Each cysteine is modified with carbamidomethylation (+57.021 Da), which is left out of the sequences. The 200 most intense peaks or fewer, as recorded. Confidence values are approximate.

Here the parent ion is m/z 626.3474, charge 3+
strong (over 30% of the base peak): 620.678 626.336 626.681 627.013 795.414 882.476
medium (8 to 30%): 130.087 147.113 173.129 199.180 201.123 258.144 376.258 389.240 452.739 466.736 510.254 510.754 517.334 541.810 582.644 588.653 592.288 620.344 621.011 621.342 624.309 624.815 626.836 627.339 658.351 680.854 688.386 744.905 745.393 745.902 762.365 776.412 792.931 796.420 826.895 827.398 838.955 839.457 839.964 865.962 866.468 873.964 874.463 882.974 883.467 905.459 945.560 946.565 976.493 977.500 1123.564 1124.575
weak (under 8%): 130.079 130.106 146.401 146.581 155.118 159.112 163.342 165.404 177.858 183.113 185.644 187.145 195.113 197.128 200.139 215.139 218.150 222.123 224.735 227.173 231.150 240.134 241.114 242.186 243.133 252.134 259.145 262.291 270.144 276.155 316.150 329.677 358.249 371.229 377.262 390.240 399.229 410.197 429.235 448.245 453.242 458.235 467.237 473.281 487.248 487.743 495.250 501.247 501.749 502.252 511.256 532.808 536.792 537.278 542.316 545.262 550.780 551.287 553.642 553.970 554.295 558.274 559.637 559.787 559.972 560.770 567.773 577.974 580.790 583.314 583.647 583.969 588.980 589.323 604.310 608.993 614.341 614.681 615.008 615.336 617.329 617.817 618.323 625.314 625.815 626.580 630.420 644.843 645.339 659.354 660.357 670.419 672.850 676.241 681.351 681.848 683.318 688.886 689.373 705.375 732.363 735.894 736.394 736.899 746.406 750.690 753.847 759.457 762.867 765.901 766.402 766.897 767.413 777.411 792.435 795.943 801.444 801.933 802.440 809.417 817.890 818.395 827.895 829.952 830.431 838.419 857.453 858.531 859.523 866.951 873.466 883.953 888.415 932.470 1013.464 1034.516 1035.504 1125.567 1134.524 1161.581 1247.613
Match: LSSVDRHHSVEIKIEK
Match confidence: 99%
Other possibilities: none
Modifications: none
Elemental formula: C81H137N25O26
Matched intensity: 49%
Bonds covered: 14 of 15
Taxon: Homo sapiens
Assignments: [(130.087, "y1-NH3+"), (147.113, "y1+"), (173.129, "a2+"), (183.113, "b2-H2O+"), (201.123, "b2+"), (215.139, "internal EI-CO"), (242.186, "internal IK"), (243.133, "internal EI"), (258.144, "y2-H2O+"), (259.145, "y2-H2O+ isotope"), (270.144, "b3-H2O+"), (276.155, "y2+"), (316.150, "internal SVE"), (329.677, "b6++"), (371.229, "y3-H2O+"), (389.240, "y3+"), (390.240, "y3+ isotope"), (429.235, "internal SVEI"), (458.235, "internal SVDR"), (466.736, "b8++"), (467.237, "b8++ isotope"), (473.281, "y8++"), (501.247, "b9-H2O++"), (501.749, "b9-H2O++ isotope"), (502.252, "b5+"), (510.254, "b9++"), (510.754, "b9++ isotope"), (511.256, "b9++ 2nd isotope"), (517.334, "y4+"), (532.808, "y9-H2O++"), (541.810, "y9++"), (542.316, "y9++ isotope"), (550.780, "b10-H2O++"), (551.287, "b10-H2O++ isotope"), (559.637, "y14+++"), (559.787, "b10++"), (559.972, "y14+++ isotope"), (588.653, "y15+++"), (620.344, "p-H2O+++"), (620.678, "p-NH3+++"), (621.011, "p-NH3+++ isotope"), (621.342, "p-NH3+++ 2nd isotope"), (624.309, "b11++"), (624.815, "b11++ isotope"), (625.314, "b11++ 2nd isotope"), (625.815, "b11++ 3rd isotope"), (630.420, "y5+"), (658.351, "b6+"), (659.354, "b6+ isotope"), (680.854, "b12++"), (681.351, "b12++ isotope"), (681.848, "b12++ 2nd isotope"), (688.386, "y11++"), (688.886, "y11++ isotope"), (735.894, "b13-H2O++"), (736.394, "b13-H2O++ isotope"), (744.905, "b13++"), (745.902, "y12++"), (746.406, "y12++ isotope"), (759.457, "y6+"), (767.413, "a7+"), (792.435, "b14-H2O++"), (792.931, "b14-NH3++"), (795.414, "b7+"), (796.420, "b7+ isotope"), (801.444, "b14++"), (829.952, "y14-H2O++"), (830.431, "y14-NH3++"), (838.955, "y14++"), (839.457, "y14++ isotope"), (839.964, "y14++ 2nd isotope"), (857.453, "b15-NH3++"), (858.531, "y7+"), (865.962, "b15++"), (866.468, "b15++ isotope"), (873.466, "y15-H2O++"), (873.964, "y15-NH3++"), (874.463, "y15-NH3++ isotope"), (882.476, "y15++"), (882.974, "y15++ isotope"), (932.470, "b8+"), (945.560, "y8+"), (946.565, "y8+ isotope"), (1247.613, "b11+")]

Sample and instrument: Organism of origin: Homo sapiens. Experimental condition: strain: U2OS; treatment: hydroxyurea; time: 2 h; extract: His10-SUMO-2 conjugate purification (denaturing). Digestion protease: trypsin. Method used for fragmentation: HCD.